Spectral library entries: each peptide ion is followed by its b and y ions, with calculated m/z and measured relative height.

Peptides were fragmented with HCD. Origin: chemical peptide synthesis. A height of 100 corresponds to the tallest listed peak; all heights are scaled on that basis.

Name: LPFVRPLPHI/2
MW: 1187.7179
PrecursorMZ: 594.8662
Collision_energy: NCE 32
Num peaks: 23
132.102 3 y1
211.144 10 b2
269.161 11 y2
307.195 3 b5^2
355.721 8 b6^2
358.213 4 b3
366.214 26 y3
412.263 11 b7^2
457.281 2 b4
460.789 7 b8^2
489.798 5 y8^2
529.319 20 b9^2
538.324 100 y9^2
576.350 5 y5
613.382 9 b5
710.435 22 b6
732.452 8 y6
823.519 34 b7
831.520 10 y7
920.572 4 b8
978.588 33 y8
1057.630 3 b9
1075.641 21 y9

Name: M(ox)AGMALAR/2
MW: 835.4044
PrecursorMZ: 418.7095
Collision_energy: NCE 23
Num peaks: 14
175.119 6 y1
219.080 44 b2
246.156 11 y2
276.101 14 b3
281.163 1 y5^2
309.673 1 y6^2
359.240 28 y3
407.142 5 b4
430.277 38 y4
478.179 3 b5
561.318 19 y5
591.263 1 b6
618.339 100 y6
689.376 26 y7

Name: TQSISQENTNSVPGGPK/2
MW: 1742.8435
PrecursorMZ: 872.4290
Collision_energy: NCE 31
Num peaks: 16
147.113 7 y1
230.114 31 b2
244.166 7 y2
301.187 5 y3
317.146 17 b3
358.208 10 y4
455.261 100 y5
554.330 6 y6
641.362 7 y7
755.405 5 y8
856.452 9 y9
970.495 13 y10
1099.538 13 y11
1227.596 11 y12
1314.628 25 y13
1514.745 7 y15